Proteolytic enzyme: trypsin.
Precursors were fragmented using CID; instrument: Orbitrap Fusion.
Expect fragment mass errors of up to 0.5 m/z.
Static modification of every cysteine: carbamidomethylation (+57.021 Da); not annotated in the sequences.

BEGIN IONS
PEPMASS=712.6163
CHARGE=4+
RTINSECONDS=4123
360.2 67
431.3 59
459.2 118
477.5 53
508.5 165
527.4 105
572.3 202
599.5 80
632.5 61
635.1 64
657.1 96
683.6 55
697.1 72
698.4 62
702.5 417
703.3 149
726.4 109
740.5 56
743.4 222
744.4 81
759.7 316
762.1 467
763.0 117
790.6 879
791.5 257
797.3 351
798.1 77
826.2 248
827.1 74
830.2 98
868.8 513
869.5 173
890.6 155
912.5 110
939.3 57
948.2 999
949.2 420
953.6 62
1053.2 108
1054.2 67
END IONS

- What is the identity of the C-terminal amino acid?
  R, arginine.

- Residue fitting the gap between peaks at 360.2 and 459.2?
  Taking the difference yields 99.0, in agreement with valine (V), residue mass 99.1.

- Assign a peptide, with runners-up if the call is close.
  1. IMDVLGNPIDEAGPIGEEERWTIHR, firm

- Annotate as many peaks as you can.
  y10++	657.1
y12++	762.1
y13++	790.6
y13+++	527.4
y14++	826.2
y15++	890.6
y16++	948.2
y16+++	632.5
y18++	1053.2
y18+++	702.5
y19+++	740.5
y22+++	830.2
y24+++	912.5
b3	360.2
b4	459.2
b5	572.3
b7	743.4
b9	953.6
b11++	599.5
b12++	635.1
b7-NH3	726.4
a4	431.3
y12+++ or y4-H2O	508.5
y20+++ or b15-H2O++	759.7
b16++ or y21+++	797.3
y23+++ or y6	868.8
b7 isotope	744.4